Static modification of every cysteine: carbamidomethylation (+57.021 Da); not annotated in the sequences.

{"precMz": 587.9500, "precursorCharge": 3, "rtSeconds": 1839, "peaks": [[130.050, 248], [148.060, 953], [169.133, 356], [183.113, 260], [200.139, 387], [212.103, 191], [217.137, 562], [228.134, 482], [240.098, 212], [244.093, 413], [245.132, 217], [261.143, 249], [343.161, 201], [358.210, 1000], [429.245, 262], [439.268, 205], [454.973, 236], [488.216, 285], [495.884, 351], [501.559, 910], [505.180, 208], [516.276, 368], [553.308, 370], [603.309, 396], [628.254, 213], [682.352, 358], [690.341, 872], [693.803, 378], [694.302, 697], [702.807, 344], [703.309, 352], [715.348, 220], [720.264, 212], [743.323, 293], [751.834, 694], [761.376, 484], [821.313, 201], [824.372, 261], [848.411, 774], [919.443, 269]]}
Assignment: IMDQVQQASASSSAPNK (0.99)
Modified residues: none | Error: -4.6 ppm | Share of listed intensity explained: 37% | Bond coverage: 11 of 16 | From protein: Adenomatous polyposis coli protein (APC, P25054) | Species: Homo sapiens | Measured neutral mass: 1760.828 Da | Residues whose order the peaks leave open: I1-M2, D3-Q4, V5-Q6, P15-K17
Marked peaks: 358.21 is y3; 690.34 is y7; 848.41 is y9; 217.14 is a2; 761.38 is y8; 603.31 is y6; 516.28 is y5; 488.22 is b4; 919.44 is y10; 429.25 is y4; 715.35 is b6; 245.13 is b2; 343.16 is int. DQV

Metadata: Sample origin: Homo sapiens. The proteins were cleaved with trypsin. Precursors were fragmented using HCD.